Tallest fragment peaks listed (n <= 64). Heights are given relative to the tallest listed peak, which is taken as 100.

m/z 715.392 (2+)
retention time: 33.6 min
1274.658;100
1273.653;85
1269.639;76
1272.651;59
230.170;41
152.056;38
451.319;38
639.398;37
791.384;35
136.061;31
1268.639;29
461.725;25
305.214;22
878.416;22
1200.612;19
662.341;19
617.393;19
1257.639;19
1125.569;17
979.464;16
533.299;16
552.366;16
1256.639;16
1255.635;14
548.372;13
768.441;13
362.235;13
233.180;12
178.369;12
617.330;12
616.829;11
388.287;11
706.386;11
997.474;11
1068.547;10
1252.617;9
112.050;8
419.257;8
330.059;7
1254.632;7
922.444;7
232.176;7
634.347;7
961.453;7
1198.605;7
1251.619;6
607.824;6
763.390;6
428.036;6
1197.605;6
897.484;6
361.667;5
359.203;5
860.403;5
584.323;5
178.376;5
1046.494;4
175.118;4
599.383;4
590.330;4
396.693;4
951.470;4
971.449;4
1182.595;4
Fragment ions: 451.319 y1, 552.366 y2, 639.398 y3, 768.441 y4, 897.484 y5, 1068.547 y7, 362.235 b1, 419.257 b2, 533.299 b3, 662.341 b4, 791.384 b5, 878.416 b6, 979.464 b7, 860.403 b6-18, 961.453 b7-18, 634.347 a4, 763.390 a5, 951.470 a7, 706.386 precursor-18(2+), 305.214 tag ion
Top hit: [TMTpro]-GGNEESTK[TMTpro]
How sure: 99%
Modifications: a TMTpro tag on the N-terminus and a TMTpro tag on K8; Molecular formula: C47[13C]14H102N12[15N]4O22; Calculated monoisotopic mass: 1428.7706 Da; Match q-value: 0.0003; From protein: Superoxide dismutase [Cu-Zn] (Sod1, P08228); Residues: 130-137; Measured neutral mass: 1428.769 Da; Residues the ladder does not order: none

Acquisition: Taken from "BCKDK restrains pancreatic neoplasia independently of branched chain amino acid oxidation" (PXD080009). Organism: Mus musculus. Sample details: material: pancreas tissue; extract: phosphopeptide enrichment (Fe-NTA). The peptides result from digestion with trypsin. Instrument: Orbitrap Fusion Lumos, HCD.